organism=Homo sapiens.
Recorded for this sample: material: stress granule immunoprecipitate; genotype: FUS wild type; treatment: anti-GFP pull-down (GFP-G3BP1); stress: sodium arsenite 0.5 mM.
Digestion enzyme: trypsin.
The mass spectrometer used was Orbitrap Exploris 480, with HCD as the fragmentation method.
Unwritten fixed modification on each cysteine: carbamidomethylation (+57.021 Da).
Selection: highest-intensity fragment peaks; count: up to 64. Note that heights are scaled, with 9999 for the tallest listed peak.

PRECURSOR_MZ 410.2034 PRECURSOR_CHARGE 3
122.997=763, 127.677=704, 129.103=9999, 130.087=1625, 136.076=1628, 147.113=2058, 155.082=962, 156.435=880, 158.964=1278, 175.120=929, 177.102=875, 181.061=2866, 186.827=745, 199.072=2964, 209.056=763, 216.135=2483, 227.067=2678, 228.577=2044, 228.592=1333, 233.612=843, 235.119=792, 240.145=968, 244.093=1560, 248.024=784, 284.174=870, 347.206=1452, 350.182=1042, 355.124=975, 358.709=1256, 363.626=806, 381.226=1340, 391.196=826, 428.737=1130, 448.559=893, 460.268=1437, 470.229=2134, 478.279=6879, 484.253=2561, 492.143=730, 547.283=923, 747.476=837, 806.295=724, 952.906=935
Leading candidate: EDQYSKPPHK [confident]
Modified residues: none
Formula: C54H81N15O18
Monoisotopic mass: 1227.5884 Da
Precursor error: -0.0 ppm
Share of listed intensity explained: 49%
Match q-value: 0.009
Source protein: Fibronectin type III domain-containing protein 3B (FNDC3B, Q53EP0)
Observed mass: 1227.588 Da
Residues whose order the peaks leave open: E1-Q3, S5-K6
Assignments: y(1)-H2O = 129.103, y(1)-NH3 = 130.087, imm. Y = 136.076, y(1) = 147.113, b(2)-H2O = 227.067, y(2) = 284.174, y(6)^2+ = 347.206, b(3)-H2O = 355.124, y(3) = 381.226, y(7)^2+ = 428.737, y(4)-H2O = 460.268, y(4) = 478.279, y(8)-NH3^2+ = 484.253